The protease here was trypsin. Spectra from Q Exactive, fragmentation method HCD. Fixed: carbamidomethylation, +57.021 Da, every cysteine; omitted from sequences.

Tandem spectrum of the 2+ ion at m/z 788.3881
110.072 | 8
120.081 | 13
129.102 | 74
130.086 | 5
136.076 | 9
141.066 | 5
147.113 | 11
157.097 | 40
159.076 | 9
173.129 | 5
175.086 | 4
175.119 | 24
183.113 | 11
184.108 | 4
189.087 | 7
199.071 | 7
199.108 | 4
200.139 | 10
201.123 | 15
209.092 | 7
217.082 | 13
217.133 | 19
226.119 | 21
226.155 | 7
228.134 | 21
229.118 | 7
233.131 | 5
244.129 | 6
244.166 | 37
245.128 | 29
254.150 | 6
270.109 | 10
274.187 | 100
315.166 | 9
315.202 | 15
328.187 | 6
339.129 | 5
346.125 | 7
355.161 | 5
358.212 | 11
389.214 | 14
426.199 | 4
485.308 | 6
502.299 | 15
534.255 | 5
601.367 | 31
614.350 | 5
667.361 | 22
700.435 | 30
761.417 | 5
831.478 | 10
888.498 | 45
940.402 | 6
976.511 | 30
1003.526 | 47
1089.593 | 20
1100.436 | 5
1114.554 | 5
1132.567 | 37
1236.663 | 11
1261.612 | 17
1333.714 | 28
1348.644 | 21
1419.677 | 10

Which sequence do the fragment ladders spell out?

Charge 2+ and m/z 788.3881 put the neutral mass of the precursor at 1574.762 Da.

For the y series, read from the C-terminus and start from water plus a proton (19.018):
y1 175.119: +156.101 = R
y2 274.187: +99.068 = V
y3 389.214: +115.027 = D
y4 502.299: +113.085 = L/I
y5 601.367: +99.068 = V
y6 700.435: +99.068 = V
y7 831.478: +131.043 = M
y8 888.498: +57.020 = G
y9 1003.526: +115.028 = D
y10 1132.567: +129.041 = E
y11 1261.612: +129.045 = E
y12 1348.644: +87.032 = S
y13 1419.677: +71.033 = A
From the last y ion up to MH+: 156.09 = possibly R, or G + V (order not shown)

b series, N-terminal residue first, counted from a proton (1.007):
b(n) 157.097: +156.090 = possibly R, or G + V (order not shown)
b(n) 228.134: +71.037 = A
b(n) 315.166: +87.032 = S

Sequence with mass gaps: [156.090]ASEEDGMVVLDVR. Leu and Ile weigh the same, so both are written L.

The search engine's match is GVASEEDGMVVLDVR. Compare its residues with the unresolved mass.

- GV: calculated 156.090, observed 156.090
The whole peptide comes to 1574.761 Da, against 1574.762 measured.

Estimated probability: 99%
Matched peaks: [(129.102, "a2"), (141.066, "internal-AS-H2O"), (157.097, "b2"), (159.076, "internal-AS"), (175.119, "y1"), (189.087, "internal-SE-CO"), (199.071, "internal-SE-H2O"), (200.139, "a3"), (201.123, "internal-LD-CO"), (217.082, "internal-SE"), (228.134, "b3"), (229.118, "internal-LD"), (274.187, "y2"), (315.166, "b4"), (328.187, "internal-VLD"), (346.125, "internal-SEE"), (389.214, "y3"), (426.199, "b5-H2O"), (502.299, "y4"), (601.367, "y5"), (700.435, "y6"), (831.478, "y7"), (888.498, "y8"), (1003.526, "y9"), (1114.554, "y10-H2O"), (1132.567, "y10"), (1261.612, "y11"), (1348.644, "y12"), (1419.677, "y13")]
Another precursor seems to contribute: DKPFISQFEGIAPK, charge 2, m/z 788.92; its peaks: y1 147.113, b2 244.129, y2 244.166, y3 315.202, y5 485.308, y6 614.350, y7 761.417, y9 976.511, y10 1089.593, y11 1236.663, y12 1333.714